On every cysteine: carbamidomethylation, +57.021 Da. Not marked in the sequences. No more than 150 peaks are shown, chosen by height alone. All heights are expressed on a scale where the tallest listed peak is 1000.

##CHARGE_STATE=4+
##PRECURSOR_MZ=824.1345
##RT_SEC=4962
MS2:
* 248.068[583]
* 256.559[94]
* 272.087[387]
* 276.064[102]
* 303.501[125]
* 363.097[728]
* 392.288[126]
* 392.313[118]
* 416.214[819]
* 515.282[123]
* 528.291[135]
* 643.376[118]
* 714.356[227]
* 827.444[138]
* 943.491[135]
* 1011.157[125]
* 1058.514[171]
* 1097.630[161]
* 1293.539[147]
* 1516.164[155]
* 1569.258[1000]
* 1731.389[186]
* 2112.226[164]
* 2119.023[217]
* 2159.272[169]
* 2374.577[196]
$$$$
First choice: SCDLNAYETFRDFFDAVIADYHKVPDGK
Conf.: fairly high
Formula: C148H213N37O47S | Monoisotopic mass: 3292.5135 Da | Precursor mass error: -1.4 ppm | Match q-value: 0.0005 | Order not shown by the fragments: S1-C2, L4-A19, Y21-H22, P25-K28
Assigned peaks:
* 416.214 = y4
* 363.097 = b3
* 248.068 = b2
* 1058.514 = y9
* 943.491 = y8
* 528.291 = YHKV internal
* 515.282 = y5
* 643.376 = y6
* 276.064 = CD internal

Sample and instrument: The sample material stems from Schistosoma mansoni. Recorded for this sample: material: esophageal fragment; time: adult, 45 days after mouse infection. Digestion of the proteins employed trypsin.